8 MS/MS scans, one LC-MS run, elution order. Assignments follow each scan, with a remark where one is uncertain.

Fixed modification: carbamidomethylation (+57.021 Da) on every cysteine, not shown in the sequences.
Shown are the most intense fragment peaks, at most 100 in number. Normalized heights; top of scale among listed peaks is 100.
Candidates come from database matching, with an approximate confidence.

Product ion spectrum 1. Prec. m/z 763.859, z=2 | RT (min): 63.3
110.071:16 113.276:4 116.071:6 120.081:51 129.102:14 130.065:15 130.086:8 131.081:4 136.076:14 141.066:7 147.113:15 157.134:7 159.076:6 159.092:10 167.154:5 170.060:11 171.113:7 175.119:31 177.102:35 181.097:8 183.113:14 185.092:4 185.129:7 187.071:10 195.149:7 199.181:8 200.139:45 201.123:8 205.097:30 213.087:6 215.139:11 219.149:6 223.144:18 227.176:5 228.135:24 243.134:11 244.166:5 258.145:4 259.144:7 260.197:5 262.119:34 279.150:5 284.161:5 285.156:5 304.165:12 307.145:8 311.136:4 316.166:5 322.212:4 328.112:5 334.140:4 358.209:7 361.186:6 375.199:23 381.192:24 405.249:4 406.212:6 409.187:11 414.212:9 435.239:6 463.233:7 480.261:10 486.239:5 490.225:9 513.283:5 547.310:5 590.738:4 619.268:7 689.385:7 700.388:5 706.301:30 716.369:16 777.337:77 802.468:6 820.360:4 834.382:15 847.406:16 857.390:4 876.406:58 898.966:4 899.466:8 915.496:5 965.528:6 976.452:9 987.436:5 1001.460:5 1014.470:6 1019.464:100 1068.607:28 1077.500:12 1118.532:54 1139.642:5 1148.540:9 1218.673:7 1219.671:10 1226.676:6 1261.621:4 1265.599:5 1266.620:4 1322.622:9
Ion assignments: 175.12 y1; 304.17 y2; 375.20 y3; 490.23 y4; 619.27 y5; 706.30 y6; 777.34 y7; 876.41 y8; 1019.46 y9; 1118.53 y10; 1265.60 y11; 1322.62 y12; 205.10 b2; 262.12 b3; 409.19 b4; 1001.46 y9-18; 177.10 a2; 381.19 a4; 131.08 internal AS-28; 141.07 internal AS-18; 159.08 internal AS; 171.11 internal VA; 187.07 internal DA; 215.14 internal VE[Methyl]-28; 243.13 internal VE[Methyl]; 258.15 internal VAS; 120.08 F immonium
Candidate peptides:
1. GFGFVE[Methyl]VASEDAER	fairly high
Modifications: methylation on E6
Molecular formula: C67H99N17O24
Neutral mass: 1525.703 Da

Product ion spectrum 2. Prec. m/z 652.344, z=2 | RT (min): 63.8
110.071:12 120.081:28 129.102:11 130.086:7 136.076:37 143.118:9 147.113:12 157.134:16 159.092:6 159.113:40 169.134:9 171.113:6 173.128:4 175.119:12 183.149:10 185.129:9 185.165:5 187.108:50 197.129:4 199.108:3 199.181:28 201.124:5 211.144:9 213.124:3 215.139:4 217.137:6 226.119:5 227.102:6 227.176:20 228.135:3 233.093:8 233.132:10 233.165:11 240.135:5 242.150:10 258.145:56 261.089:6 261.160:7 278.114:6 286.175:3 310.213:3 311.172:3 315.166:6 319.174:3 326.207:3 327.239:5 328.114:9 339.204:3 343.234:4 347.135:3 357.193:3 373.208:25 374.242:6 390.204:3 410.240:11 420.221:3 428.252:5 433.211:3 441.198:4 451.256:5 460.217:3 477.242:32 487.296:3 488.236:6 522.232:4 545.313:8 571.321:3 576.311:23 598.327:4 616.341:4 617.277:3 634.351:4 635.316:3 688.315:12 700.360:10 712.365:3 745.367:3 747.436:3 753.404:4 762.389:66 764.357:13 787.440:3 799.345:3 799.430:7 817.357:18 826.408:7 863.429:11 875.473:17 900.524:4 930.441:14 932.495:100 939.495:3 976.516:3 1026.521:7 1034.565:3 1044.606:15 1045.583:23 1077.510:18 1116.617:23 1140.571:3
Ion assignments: 147.11 y1; 373.21 y3; 488.24 y4; 617.28 y5; 688.32 y6; 817.36 y7; 930.44 y8; 1077.51 y9; 227.18 b2; 374.24 b3; 129.10 y1-18; 130.09 y1-17; 258.15 y2-18; 799.35 y7-18; 199.18 a2; 390.20 internal FLE; 120.08 F immonium
Candidate peptides:
1. LLFLEAEDPEK	high
Modifications: none
Molecular formula: C60H94N12O20
Neutral mass: 1302.673 Da

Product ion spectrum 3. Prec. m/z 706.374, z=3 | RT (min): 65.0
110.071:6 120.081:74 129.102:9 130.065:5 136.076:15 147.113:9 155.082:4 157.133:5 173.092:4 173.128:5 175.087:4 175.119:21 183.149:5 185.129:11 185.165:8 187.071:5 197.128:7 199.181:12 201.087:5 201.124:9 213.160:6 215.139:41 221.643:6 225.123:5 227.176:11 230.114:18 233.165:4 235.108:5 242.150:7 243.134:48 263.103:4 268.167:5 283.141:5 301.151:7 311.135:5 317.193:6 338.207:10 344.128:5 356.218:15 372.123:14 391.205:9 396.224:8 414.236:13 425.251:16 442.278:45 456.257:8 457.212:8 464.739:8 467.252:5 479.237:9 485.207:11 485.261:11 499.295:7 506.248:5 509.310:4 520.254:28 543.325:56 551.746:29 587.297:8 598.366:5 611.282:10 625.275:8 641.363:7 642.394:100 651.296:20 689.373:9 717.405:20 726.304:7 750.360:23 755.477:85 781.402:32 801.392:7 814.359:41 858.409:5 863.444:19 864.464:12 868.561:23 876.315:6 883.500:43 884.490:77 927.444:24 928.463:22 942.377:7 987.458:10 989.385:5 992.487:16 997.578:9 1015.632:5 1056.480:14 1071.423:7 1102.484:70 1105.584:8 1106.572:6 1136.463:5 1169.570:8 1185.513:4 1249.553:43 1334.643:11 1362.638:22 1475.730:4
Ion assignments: 175.12 y1; 442.28 y4; 221.64 y4^2+; 543.33 y5; 642.39 y6; 755.48 y7; 868.56 y8; 1015.63 y9; 227.18 b2; 641.36 b5; 801.39 b6; 858.41 b7; 987.46 b8; 1102.48 b9; 551.75 b9^2+; 1249.55 b10; 625.28 b10^2+; 1362.64 b11; 1475.73 b12; 425.25 y4-17; 199.18 a2; 1334.64 a11; 155.08 internal PG; 173.13 internal VT-28; 185.17 internal LV-28; 187.07 internal GE; 201.12 internal VT; 213.16 internal LV; 235.11 internal DF-28; 263.10 internal DF; 268.17 internal PGI; 120.08 F immonium
Candidate peptides:
1. ILREECGEDFLLVTPGIR	high
Modifications: only the fixed ones
Molecular formula: C93H153N25O29S
Neutral mass: 2116.100 Da

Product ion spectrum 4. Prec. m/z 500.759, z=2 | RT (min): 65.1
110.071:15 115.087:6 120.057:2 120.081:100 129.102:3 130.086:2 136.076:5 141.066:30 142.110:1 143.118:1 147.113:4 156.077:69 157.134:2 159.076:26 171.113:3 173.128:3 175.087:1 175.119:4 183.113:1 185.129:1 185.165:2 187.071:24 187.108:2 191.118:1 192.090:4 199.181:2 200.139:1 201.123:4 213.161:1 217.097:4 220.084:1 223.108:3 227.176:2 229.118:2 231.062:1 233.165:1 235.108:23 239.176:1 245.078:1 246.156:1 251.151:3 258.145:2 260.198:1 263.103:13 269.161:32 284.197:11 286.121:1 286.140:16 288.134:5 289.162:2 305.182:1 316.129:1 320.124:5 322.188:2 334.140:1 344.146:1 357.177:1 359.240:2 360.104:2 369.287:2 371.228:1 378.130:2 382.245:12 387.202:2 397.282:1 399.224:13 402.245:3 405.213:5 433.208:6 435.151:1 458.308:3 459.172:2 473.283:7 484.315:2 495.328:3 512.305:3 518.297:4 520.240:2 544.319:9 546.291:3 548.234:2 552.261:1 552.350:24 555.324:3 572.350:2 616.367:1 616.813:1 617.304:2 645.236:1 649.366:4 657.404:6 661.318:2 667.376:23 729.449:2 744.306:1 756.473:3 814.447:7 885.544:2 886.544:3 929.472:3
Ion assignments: 156.08 y1; 269.16 y2; 382.25 y3; 495.33 y4; 552.35 y5; 667.38 y6; 814.45 y7; 929.47 y8; 187.07 b2; 334.14 b3; 251.15 y2-18; 649.37 y6-18; 316.13 b3-18; 159.08 a2; 143.12 internal GL-28; 171.11 internal GL; 199.18 internal LL-28; 227.18 internal LL; 235.11 internal DF-28; 263.10 internal DF; 284.20 internal GLL; 286.14 internal DGL; 320.12 internal FDG; 378.13 internal DFD; 397.28 internal GLLL; 399.22 internal DGLL; 433.21 internal FDGL; 435.15 internal DFDG; 110.07 H immonium; 120.08 F immonium
Candidate peptides:
1. ADFDGLLLH	high
Modifications: none
Molecular formula: C46H69N11O14
Neutral mass: 999.503 Da

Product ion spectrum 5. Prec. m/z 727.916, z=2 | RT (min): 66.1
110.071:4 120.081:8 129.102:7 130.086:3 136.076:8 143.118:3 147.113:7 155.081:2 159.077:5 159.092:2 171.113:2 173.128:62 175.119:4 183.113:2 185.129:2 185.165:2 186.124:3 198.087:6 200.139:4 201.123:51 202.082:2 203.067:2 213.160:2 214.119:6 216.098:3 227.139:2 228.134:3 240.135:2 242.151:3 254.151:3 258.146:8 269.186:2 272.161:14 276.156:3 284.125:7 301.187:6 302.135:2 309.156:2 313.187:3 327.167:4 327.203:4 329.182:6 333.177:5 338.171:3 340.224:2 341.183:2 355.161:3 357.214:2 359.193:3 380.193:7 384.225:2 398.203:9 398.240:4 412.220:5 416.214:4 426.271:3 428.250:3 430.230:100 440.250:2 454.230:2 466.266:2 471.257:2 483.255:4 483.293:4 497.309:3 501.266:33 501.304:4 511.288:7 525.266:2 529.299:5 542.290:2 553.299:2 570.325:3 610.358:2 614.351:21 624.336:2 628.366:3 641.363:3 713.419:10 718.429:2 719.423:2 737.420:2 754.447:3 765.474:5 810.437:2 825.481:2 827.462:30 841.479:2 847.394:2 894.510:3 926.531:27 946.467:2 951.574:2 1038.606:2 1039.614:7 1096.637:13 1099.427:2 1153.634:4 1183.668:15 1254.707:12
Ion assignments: 147.11 y1; 276.16 y2; 333.18 y3; 430.23 y4; 501.27 y5; 614.35 y6; 713.42 y7; 357.21 y7^2+; 827.46 y8; 926.53 y9; 1039.61 y10; 1096.64 y11; 1183.67 y12; 1254.71 y13; 201.12 b2; 272.16 b3; 359.19 b4; 416.21 b5; 529.30 b6; 628.37 b7; 841.48 b9; 129.10 y1-18; 130.09 y1-17; 258.15 y2-18; 412.22 y4-18; 483.26 y5-18; 810.44 y8-17; 183.11 b2-18; 254.15 b3-18; 341.18 b4-18; 398.20 b5-18; 511.29 b6-18; 610.36 b7-18; 173.13 a2; 501.30 a6; 143.12 internal GL-28; 155.08 internal PG; 159.08 internal AS; 171.11 internal GL; 185.13 internal LA; 185.17 internal LV-28; 186.12 internal VN-28; 198.09 internal ASG-18; 213.16 internal LV; 214.12 internal VN; 216.10 internal ASG; 284.13 internal PGE; 313.19 internal VNV; 327.20 internal LVN; 329.18 internal LASG; 355.16 internal APGE; 384.23 internal GLVN; 398.24 internal NVLA; 426.27 internal LVNV
Candidate peptides:
1. SLASGLVNVLAPGEK	high
Modifications: none
Molecular formula: C64H111N17O21
Neutral mass: 1453.817 Da

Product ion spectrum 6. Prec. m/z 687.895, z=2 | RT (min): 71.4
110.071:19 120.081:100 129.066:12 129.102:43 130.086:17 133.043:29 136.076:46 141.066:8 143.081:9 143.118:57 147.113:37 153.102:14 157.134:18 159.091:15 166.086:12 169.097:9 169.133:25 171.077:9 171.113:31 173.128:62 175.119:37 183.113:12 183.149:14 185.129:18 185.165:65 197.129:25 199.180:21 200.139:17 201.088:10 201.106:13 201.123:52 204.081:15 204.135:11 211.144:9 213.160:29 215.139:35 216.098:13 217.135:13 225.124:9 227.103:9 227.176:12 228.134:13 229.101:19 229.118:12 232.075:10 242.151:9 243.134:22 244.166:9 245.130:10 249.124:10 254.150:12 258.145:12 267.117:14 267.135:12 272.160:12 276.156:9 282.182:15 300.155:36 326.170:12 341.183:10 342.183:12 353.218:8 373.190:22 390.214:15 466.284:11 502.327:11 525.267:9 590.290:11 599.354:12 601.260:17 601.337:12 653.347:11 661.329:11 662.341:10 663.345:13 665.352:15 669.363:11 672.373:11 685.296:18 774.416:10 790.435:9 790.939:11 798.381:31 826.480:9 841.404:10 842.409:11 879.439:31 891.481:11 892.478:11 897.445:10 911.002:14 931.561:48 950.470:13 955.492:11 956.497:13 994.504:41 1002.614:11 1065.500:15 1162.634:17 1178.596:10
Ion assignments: 147.11 y1; 931.56 y9; 466.28 y9^2+; 1162.63 y11; 213.16 b2; 373.19 b3; 129.10 y1-18; 130.09 y1-17; 185.17 a2; 601.34 internal PFTALA; 120.08 F immonium; 133.04 C(cam) immonium
Candidate peptides:
1. VICAPFTALAALK	low
Neutral mass: 1373.775 Da

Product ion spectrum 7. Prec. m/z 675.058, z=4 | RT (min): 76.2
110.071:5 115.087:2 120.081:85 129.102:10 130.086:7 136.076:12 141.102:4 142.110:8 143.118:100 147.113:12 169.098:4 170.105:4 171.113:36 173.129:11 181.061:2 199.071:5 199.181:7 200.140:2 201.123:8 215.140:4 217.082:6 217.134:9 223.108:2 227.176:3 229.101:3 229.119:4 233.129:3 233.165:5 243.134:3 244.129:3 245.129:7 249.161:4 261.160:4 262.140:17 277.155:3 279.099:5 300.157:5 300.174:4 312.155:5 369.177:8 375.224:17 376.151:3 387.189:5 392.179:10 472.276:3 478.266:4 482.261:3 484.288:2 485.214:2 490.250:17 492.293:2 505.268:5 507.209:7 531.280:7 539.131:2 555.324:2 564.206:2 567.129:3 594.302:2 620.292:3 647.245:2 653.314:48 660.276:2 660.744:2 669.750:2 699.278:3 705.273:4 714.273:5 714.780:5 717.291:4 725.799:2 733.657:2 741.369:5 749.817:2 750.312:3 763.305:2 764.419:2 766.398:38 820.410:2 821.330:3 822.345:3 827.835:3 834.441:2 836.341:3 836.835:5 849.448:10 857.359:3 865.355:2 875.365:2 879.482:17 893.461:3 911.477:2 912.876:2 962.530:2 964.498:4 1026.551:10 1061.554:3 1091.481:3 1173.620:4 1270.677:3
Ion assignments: 147.11 y1; 262.14 y2; 375.22 y3; 490.25 y4; 653.31 y5; 766.40 y6; 879.48 y7; 1026.55 y8; 1173.62 y9; 1270.68 y10; 171.11 b2; 300.16 b3; 387.19 b4; 714.27 b13^2+; 836.34 b15^2+; 129.10 y1-18; 130.09 y1-17; 244.13 y2-18; 505.27 y8-17^2+; 369.18 b4-18; 482.26 b5-18; 669.75 b12-18^2+; 705.27 b13-18^2+; 143.12 a2; 141.10 internal AP-28; 169.10 internal AP; 173.13 internal SI-28; 199.07 internal ES-18; 199.18 internal LI-28; 201.12 internal SI; 215.14 internal LE-28; 217.08 internal ES; 217.13 internal PF-28; 227.18 internal LI; 229.12 internal DL; 233.17 internal FL-28; 243.13 internal LE; 245.13 internal PF; 249.16 internal IY-28; 261.16 internal FL; 277.16 internal IY; 279.10 internal YD; 392.18 internal IYD; 507.21 internal YDLD; 110.07 H immonium; 120.08 F immonium; 136.08 Y immonium; 714.78 b13^2+ isotope; 836.84 b15^2+ isotope
Candidate peptides:
1. GLESIPYDHFGSAPFFLIYDLDK and an iron(III) ion in place of three protons (+52.911 Da), position not fixed by the fragments	fairly high
Neutral mass: 2696.203 Da

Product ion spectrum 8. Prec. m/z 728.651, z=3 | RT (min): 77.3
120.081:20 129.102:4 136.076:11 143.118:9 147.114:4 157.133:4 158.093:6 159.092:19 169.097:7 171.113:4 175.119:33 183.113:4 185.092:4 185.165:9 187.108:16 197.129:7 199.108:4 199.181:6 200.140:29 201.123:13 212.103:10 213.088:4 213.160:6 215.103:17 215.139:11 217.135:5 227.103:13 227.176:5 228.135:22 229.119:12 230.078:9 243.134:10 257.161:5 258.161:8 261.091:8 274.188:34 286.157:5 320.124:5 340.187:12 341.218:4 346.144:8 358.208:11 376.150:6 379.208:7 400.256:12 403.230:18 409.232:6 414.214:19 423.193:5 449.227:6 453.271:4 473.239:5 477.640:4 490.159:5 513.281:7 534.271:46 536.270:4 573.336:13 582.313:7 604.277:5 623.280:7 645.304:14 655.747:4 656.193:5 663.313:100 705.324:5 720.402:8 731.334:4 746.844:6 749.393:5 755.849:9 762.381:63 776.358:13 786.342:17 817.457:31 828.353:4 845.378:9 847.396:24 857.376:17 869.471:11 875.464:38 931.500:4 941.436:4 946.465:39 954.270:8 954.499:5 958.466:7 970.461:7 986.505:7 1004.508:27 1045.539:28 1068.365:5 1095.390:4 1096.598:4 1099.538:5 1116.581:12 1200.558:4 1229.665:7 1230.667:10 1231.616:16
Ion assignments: 175.12 y1; 274.19 y2; 403.23 y3; 534.27 y4; 663.31 y5; 762.38 y6; 875.46 y7; 1004.51 y8; 1230.67 y10; 215.10 b2; 346.14 b3; 954.27 b8; 158.09 y1-17; 257.16 y2-17; 645.30 y5-18; 986.51 y8-18; 187.11 a2; 340.19 internal PEL; 453.27 internal PELL; 473.24 internal LVEM; 582.31 internal PELLE
Candidate peptides:
1. VDMVDDPELLELVEMEVR plus an iron(III) ion in place of three protons (+52.911 Da), site not determined	fairly high
Neutral mass: 2182.931 Da

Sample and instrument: The specimen is from Dehalobacter restrictus. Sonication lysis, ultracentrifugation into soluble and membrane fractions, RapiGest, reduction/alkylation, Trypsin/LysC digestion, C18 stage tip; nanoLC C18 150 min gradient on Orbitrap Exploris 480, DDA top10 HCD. The digesting enzyme was trypsin. For these measurements the instrument was Orbitrap Exploris 480 and fragmentation was done by HCD.